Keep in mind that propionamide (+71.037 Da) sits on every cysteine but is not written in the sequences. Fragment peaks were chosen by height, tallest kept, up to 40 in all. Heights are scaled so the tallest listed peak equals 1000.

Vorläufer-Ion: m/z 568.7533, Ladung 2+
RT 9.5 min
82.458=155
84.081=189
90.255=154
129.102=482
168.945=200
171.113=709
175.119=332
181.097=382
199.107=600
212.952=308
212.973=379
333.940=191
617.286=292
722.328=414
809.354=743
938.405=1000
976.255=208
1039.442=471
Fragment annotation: y1 = 175.12; y7 = 722.33; y8 = 809.35; y9 = 938.41; y10 = 1039.44; b2 = 199.11; b2-H2O = 181.10; a2 = 171.11
Leading candidate: PTESGSCSAAR 99%
Modifications: only the fixed ones
Formula: C43H73N15O19S
Intensity explained: 65%
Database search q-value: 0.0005
Protein match: WD repeat-containing protein 37 (WDR37, A0ABI0NSG5)
Position in protein: 2-12
Protein's organism: Bos taurus
Measured neutral mass: 1135.492 Da

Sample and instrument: Sample species: Bos taurus. Conditions of this sample: strain: German Holstein; material: kidney cortex and medulla; medium: total mixed ration, 15% crude protein. Digestion was done with trypsin. These spectra were measured on Q Exactive HF.